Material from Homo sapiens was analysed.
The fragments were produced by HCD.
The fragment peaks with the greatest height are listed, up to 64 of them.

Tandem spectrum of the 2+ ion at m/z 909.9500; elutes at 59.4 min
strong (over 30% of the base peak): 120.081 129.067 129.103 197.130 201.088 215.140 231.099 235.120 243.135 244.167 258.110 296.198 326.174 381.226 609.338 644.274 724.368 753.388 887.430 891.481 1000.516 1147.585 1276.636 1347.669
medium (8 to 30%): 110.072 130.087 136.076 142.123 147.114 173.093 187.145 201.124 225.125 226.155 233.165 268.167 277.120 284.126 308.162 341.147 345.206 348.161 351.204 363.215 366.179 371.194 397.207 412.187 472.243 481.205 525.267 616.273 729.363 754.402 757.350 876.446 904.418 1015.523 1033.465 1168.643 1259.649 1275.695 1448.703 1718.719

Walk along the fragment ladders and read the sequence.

Converting the precursor at m/z 909.9500 (2+) to neutral mass gives 1817.885 Da.

y ions, from the C-terminus, starting at water plus a proton (19.018):
y1 147.114: +128.096 = K
y2 244.167: +97.053 = P
y3 381.226: +137.059 = H
y5 609.338: +228.112 = tentatively D + L/I, or E + V, or M + P, order unknown
y6 724.368: +115.030 = D
y7 887.430: +163.062 = Y
y8 1000.516: +113.086 = L/I
y9 1147.585: +147.069 = F
y10 1276.636: +129.051 = E
y11 1347.669: +71.033 = A
y12 1448.703: +101.034 = T
Subtract the last y ion from the whole peptide (MH+): 370.19 = a gap (residues unknown)

The b ions, taken from the N-terminus, build up from a proton (1.007):
b 129.067: +128.060 = tentatively Q, or A + G, order unknown
b 258.110: +129.043 = E
b 371.194: +113.084 = L/I
b 472.243: +101.049 = T

The steps fix [gap 128.060]ELTAEFLYD[gap 228.112]HPK, where a mass stands for residues that they leave open. Read L as L or I.

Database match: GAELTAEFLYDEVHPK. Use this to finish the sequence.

GA accounts for the 128.060 gap (calc. 128.059).
EV accounts for the 228.112 gap (calc. 228.111).
Whole peptide: calculated 1817.884 Da, measured 1817.885.

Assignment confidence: high
What each peak is:
immonium H	110.072
immonium F	120.081
b2	129.067
y1-H2O	129.103
y1-NH3	130.087
immonium Y	136.076
y1	147.114
TA internal	173.093
LT-CO internal	187.145
LT-H2O internal	197.130
AE internal	201.088
LT internal	215.140
EL-H2O internal	225.125
y2-H2O	226.155
HP internal	235.120
EL internal	243.135
y2	244.167
b3	258.110
EF internal	277.120
y3-H2O	363.215
EVH internal	366.179
b4	371.194
y3	381.226
b5	472.243
DEVH internal	481.205
b6-H2O	525.267
y5	609.338
y6	724.368
y7	887.430
y8	1000.516
y9	1147.585
y10	1276.636
y11	1347.669
y12	1448.703